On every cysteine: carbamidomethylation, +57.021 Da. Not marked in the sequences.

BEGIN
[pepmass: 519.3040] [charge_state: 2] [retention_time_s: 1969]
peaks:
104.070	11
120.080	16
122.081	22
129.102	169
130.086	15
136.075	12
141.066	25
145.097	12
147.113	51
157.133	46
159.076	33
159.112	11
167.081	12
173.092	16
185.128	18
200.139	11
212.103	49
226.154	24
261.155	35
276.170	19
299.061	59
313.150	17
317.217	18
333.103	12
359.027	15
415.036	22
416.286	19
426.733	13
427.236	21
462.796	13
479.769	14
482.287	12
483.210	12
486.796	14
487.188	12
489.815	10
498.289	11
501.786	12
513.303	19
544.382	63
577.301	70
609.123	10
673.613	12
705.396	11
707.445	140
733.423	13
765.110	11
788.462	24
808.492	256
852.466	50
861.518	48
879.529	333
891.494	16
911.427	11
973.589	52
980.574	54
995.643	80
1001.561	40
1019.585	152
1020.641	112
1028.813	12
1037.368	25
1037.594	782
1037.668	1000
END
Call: GTATYKVGLK
Probability: 0.99
Modified residues: none
Monoisotopic mass: 1036.5917 Da
Precursor mass error: +1.7 ppm
Bonds covered: 8 of 9
Protein's organism: Homo sapiens
Marked peaks:
* 129.102 = y1-H2O
* 130.086 = y1-NH3
* 136.075 = Imm-Y
* 141.066 = b2-H2O
* 147.113 = y1
* 159.076 = b2
* 212.103 = b3-H2O
* 313.150 = b4-H2O
* 317.217 = y3
* 416.286 = y4
* 544.382 = y5
* 707.445 = y6
* 808.492 = y7
* 861.518 = y8-H2O
* 879.529 = y8
* 891.494 = b9
* 980.574 = y9
* 1037.594 = parent

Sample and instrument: Biological source: Homo sapiens. A protease was not used on the sample before the peptides were measured. Instrument | Orbitrap Fusion Lumos.